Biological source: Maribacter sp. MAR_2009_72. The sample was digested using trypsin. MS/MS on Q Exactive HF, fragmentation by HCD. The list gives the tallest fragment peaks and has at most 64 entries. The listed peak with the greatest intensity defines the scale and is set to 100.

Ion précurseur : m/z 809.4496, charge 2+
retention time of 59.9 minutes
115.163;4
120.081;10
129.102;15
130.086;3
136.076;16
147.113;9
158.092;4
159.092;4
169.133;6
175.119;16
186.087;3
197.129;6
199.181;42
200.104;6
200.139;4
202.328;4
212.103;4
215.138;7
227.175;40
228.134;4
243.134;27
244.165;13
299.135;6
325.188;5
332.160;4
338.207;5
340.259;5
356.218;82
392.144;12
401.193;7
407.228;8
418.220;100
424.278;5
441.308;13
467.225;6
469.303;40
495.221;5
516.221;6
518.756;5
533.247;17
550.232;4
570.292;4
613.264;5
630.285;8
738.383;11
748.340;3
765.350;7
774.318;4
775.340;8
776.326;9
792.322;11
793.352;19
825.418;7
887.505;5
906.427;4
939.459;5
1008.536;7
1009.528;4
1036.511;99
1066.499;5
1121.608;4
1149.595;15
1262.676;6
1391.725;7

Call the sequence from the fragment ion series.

The precursor ion at m/z 809.4496 carries charge 2+, so its neutral mass is 1616.885 Da.

Series: y; read from: C-terminus; start: water plus a proton (19.018):
y1 147.113: +128.095 = K
y2 244.165: +97.052 = P
y3 407.228: +163.063 = Y
y4 570.292: +163.064 = Y
y6 738.383: +168.091 = perhaps A + P (order unknown)
y7 825.418: +87.035 = S
y8 939.459: +114.041 = N
y9 1036.511: +97.052 = P
y10 1149.595: +113.084 = L/I
y11 1262.676: +113.081 = L/I
y12 1391.725: +129.049 = E
From the last y ion up to MH+: 226.17 = possibly L/I + L/I

Start at 1.007 (a proton) and follow the b series from the N-terminus:
b2 227.175: +226.168 = possibly L/I + L/I
b3 356.218: +129.043 = E
b4 469.303: +113.085 = L/I

These steps get as far as (226.168 Da)ELLPNS(168.091 Da)YYPK, leaving the gaps open. Mass does not tell L from I, so L stands for either.

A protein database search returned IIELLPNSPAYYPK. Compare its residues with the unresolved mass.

226.168 Da is II, whose residues add up to 226.168.
168.091 Da is PA, whose residues add up to 168.090.
Total: 1616.881 Da calculated, 1616.885 Da from the precursor.

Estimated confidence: very high, 99%
Annotation: y1-H2O at 129.102, y1-NH3 at 130.086, Imm-Y at 136.076, y1 at 147.113, a2 at 199.181, PN internal at 212.103, IE-CO internal at 215.138, b2 at 227.175, IE internal at 243.134, y2 at 244.165, PNS internal at 299.135, LPN internal at 325.188, PAY internal at 332.160, b3-H2O at 338.207, b3 at 356.218, y3 at 407.228, a4 at 441.308, PNSPA internal at 467.225, b4 at 469.303, PAYY internal at 495.221, y9(2+) at 518.756, y4 at 570.292, PNSPAY internal at 630.285, y6 at 738.383, y7 at 825.418, y8 at 939.459, y9 at 1036.511, y10 at 1149.595, y11 at 1262.676, y12 at 1391.725